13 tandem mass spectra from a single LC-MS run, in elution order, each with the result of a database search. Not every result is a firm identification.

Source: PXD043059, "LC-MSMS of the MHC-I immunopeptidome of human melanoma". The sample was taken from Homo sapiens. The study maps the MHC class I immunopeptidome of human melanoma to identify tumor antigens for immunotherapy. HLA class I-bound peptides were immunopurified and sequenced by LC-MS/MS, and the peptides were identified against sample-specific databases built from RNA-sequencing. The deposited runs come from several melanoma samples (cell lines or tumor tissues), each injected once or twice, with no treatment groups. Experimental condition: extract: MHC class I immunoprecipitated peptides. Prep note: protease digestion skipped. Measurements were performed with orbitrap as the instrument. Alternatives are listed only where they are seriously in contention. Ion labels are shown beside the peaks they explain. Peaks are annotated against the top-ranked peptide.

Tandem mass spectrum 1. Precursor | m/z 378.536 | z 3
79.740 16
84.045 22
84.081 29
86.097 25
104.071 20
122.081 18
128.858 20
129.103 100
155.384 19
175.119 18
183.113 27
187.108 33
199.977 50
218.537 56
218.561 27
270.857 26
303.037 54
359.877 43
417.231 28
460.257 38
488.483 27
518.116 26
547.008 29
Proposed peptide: no reliable match

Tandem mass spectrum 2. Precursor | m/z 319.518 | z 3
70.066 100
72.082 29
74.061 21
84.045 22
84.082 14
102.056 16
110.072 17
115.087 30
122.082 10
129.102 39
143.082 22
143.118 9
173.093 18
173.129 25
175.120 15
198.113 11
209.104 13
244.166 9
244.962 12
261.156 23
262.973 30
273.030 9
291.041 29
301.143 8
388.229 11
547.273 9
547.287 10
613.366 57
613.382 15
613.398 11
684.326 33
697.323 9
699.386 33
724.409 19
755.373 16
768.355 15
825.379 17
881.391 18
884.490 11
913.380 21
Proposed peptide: unknown

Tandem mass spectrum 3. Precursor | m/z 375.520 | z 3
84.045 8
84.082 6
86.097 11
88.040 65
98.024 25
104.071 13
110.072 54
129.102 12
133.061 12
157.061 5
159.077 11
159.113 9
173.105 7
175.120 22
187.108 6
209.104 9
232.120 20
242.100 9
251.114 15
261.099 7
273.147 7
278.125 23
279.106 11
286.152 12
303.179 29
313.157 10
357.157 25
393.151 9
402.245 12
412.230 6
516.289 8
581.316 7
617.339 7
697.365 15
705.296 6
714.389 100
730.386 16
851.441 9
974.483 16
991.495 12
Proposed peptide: no reliable match

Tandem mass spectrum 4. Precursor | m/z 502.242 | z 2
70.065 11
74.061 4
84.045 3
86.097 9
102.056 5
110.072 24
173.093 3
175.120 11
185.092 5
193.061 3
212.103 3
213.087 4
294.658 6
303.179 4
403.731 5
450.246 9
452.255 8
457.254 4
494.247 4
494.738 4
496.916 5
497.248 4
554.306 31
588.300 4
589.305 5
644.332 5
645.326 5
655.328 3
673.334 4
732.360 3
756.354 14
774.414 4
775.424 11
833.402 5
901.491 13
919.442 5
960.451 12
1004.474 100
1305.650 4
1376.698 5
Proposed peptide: unknown

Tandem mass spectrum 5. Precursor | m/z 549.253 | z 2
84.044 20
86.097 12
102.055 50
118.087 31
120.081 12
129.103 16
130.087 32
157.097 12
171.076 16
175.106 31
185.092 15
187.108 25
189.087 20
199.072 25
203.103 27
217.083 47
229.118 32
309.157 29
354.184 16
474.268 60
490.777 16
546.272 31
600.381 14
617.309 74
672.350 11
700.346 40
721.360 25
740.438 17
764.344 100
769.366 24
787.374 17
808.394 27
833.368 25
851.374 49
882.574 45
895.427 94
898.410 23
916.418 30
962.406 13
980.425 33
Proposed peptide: no peptide assigned

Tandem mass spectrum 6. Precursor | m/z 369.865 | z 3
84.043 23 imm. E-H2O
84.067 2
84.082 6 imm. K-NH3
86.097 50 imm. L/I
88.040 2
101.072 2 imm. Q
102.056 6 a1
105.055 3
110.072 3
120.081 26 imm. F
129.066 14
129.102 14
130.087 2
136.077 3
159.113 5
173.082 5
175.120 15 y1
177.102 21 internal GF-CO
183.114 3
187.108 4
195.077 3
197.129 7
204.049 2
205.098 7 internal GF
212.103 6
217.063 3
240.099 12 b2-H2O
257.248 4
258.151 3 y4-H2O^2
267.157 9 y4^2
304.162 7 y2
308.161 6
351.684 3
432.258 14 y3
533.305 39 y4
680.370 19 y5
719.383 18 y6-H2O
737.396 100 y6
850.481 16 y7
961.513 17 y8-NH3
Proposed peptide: EQIGFTKER
Confidence: confident, 99%
Explained intensity: 81%
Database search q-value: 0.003

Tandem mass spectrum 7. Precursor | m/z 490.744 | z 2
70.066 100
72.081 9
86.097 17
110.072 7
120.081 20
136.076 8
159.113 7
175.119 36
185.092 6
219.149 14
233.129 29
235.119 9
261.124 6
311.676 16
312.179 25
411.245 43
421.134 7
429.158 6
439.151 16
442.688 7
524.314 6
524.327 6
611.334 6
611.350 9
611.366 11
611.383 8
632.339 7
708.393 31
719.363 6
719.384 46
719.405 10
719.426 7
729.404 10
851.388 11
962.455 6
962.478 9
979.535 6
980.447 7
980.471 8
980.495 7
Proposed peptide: no confident match

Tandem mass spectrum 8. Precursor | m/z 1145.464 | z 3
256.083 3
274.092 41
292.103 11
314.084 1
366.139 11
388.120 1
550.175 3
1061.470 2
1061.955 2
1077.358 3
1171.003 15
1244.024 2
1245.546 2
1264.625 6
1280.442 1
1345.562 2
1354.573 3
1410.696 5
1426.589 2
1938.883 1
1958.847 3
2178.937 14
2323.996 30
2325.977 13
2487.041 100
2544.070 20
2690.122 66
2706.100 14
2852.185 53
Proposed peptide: no confident match

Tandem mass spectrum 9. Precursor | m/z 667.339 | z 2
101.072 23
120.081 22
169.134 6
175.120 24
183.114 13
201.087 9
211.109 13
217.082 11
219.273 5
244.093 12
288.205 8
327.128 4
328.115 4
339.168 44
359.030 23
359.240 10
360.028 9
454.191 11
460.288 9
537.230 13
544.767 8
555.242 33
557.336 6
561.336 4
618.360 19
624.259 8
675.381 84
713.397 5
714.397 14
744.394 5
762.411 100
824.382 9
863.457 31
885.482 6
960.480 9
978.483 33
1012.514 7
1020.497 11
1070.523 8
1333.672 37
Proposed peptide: no peptide assigned

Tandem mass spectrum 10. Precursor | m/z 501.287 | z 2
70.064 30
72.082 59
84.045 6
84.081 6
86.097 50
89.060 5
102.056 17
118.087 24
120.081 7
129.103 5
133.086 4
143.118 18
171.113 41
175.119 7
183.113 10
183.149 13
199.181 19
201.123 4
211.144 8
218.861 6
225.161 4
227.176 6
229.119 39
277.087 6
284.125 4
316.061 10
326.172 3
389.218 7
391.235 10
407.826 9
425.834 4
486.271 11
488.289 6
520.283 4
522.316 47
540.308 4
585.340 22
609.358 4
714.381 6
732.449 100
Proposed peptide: no peptide assigned

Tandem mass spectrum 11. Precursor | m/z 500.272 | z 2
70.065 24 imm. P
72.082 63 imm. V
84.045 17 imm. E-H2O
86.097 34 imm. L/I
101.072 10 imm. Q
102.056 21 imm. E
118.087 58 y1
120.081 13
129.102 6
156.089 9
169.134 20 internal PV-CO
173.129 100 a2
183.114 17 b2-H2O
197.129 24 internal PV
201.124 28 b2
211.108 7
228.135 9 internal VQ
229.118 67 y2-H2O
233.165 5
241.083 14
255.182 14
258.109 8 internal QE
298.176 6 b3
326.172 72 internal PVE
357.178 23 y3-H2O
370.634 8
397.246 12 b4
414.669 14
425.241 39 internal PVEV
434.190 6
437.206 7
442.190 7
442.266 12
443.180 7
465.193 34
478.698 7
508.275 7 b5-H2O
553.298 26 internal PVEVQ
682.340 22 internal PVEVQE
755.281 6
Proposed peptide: SLPVEVQEV
Confidence: likely, 65%

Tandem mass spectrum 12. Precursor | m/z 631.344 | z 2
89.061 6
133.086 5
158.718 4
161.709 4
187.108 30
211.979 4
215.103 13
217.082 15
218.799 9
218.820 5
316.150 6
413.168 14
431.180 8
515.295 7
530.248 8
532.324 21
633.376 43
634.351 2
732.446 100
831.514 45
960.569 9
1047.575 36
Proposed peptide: no confident match

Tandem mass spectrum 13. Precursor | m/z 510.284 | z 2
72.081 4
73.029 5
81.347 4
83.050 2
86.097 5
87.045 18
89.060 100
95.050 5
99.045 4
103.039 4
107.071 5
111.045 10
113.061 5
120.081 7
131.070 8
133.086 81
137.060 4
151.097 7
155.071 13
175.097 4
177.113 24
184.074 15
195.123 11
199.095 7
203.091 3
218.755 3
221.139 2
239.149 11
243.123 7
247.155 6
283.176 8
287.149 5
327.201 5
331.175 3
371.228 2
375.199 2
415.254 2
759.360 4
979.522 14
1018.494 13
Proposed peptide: unidentified